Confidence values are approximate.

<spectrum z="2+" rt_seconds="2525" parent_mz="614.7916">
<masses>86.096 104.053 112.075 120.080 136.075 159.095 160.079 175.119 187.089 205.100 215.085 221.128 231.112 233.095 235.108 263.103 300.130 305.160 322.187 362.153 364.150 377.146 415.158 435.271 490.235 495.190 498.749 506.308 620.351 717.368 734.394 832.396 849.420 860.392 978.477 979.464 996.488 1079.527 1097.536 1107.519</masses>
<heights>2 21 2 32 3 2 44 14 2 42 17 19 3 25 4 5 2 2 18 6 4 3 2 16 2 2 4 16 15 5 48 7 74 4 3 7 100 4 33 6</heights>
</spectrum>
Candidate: MTFDNNALFR
Certainty: 99%
Mods: none; Molecular formula: C54H81N15O16S; Share of listed intensity explained: 86%; Protein: Succinate--CoA ligase [ADP-forming] subunit beta (sucC, A0A1P8JJ18); Location: 209-218; Neutral mass: 1227.569 Da; Order taken from the database: none
Explained peaks:
175.119: y1
322.187: y2
435.271: y3
506.308: y4
620.351: y5
734.394: y6
849.420: y7
996.488: y8
498.749: y8++
1097.536: y9
233.095: b2
495.190: b4
305.160: y2-NH3
717.368: y6-NH3
832.396: y7-NH3
978.477: y8-H2O
979.464: y8-NH3
490.235: y8-NH3++
1079.527: y9-H2O
215.085: b2-H2O
362.153: b3-H2O
205.100: a2
235.108: internal FD-CO
263.103: internal FD
300.130: internal NNA
364.150: internal TFD
377.146: internal FDN
415.158: internal DNNA
86.096: immonium L/I
104.053: immonium M
120.080: immonium F

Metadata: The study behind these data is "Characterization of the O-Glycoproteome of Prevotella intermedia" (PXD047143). Source organism: Prevotella intermedia ATCC 25611 = DSM 20706. Protease for the digest: trypsin. Spectrometer: Orbitrap Fusion Lumos.